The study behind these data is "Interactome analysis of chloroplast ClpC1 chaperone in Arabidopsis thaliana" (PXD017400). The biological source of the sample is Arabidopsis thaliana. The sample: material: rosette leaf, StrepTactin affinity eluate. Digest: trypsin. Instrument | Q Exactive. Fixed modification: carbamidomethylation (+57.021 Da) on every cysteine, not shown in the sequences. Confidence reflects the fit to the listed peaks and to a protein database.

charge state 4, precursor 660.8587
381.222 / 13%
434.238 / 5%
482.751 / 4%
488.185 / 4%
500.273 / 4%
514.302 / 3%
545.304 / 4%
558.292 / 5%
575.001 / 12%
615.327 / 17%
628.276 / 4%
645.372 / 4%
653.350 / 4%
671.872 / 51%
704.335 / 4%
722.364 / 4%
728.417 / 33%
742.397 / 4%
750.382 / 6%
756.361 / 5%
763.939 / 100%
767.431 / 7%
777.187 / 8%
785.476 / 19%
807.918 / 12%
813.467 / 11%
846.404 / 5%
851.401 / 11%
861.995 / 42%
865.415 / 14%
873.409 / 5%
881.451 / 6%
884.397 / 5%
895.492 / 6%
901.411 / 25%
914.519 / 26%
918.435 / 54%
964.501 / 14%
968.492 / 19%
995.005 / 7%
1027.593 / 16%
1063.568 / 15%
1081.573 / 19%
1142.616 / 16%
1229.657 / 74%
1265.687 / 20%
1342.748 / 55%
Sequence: VALFNSDGNPVAILSDIEIYKHPK
Confidence: 0.99
Modified residues: none | Theoretical neutral mass: 2639.3959 Da | Backbone bonds with an ion: 12 of 23 | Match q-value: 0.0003 | Source protein: ATP sulfurylase 1, chloroplastic (APS1, Q9LIK9) | Position in protein: 152-175 | Neutral mass: 2639.406 Da | Residues whose order the peaks leave open: V1-N5, S6-N9, I19-K21, H22-K24
Peak identities: y13++ (763.939), y10+ (1229.657), y11+ (1342.748), b9+ (918.435), y11++ (671.872), y15++ (861.995), y12++ (728.417), y7+ (914.519), b9-NH3+ (901.411), y6+ (785.476), y10++ (615.327), y9+ (1142.616), y8+ (1027.593), y3+ (381.222), y15+++ (575.001), y14++ (813.467), b5+ (545.304), y8++ (514.302)